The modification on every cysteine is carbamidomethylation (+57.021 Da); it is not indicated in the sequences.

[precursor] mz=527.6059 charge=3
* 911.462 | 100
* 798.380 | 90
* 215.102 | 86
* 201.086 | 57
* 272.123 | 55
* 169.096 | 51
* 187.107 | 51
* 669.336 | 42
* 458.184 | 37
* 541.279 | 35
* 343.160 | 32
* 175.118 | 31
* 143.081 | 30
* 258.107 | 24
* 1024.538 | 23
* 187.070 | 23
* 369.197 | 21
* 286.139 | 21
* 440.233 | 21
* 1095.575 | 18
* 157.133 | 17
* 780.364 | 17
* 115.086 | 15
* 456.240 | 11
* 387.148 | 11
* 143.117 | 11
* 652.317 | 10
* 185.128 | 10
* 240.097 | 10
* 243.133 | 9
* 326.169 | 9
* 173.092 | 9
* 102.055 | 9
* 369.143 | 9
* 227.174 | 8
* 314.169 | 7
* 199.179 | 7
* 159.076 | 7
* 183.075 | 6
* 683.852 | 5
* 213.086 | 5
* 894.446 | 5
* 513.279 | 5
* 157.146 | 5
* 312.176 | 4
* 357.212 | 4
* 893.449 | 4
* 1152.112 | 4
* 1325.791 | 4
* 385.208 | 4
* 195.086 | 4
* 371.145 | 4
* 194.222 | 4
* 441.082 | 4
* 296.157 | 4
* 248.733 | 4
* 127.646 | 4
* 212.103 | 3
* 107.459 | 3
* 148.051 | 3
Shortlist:
* VDAAEAIIEQTAGHR, high, 99%
Chemical formula: C66H109N21O24 | Matched intensity: 86% | Bond coverage: 12 of 14 | Measured neutral mass: 1579.796 Da | Order not shown by the fragments: V1-D2, A4-E5
Ion assignments:
- y8+, 911.462
- y7+, 798.380
- b2+, 215.102
- int(AE), 201.086
- int(AAE), 272.123
- a2+, 187.107
- y6+, 669.336
- y5+, 541.279
- int(AAEA), 343.160
- y1+, 175.118
- int(AA), 143.081
- int(EQ), 258.107
- y9+, 1024.538
- int(DA), 187.070
- y3+, 369.197
- b3+, 286.139
- y4+, 440.233
- y10+, 1095.575
- int(AI-CO), 157.133
- y7-H2O+, 780.364
- int(AA-CO), 115.086
- y8++, 456.240
- int(DAAE), 387.148
- y6-NH3+, 652.317
- int(AI), 185.128
- int(EQ-H2O), 240.097
- int(IE), 243.133
- y6-H2O++, 326.169
- int(TA), 173.092
- immonium E, 102.055
- int(II), 227.174
- int(EAI), 314.169
- int(II-CO), 199.179
- int(DA-CO), 159.076
- int(AE-H2O), 183.075
- y13++, 683.852
- b9-H2O+, 894.446
- y2+, 312.176
- y8-H2O+, 893.449
- int(AEAI), 385.208
- int(GH), 195.086
- int(EAI-H2O), 296.157
- y4-NH3++, 212.103

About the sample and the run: The proteins had been digested by trypsin. Acquired on Q Exactive. Fragment peaks have been charge-reduced to 1+ wherever their charge could be determined.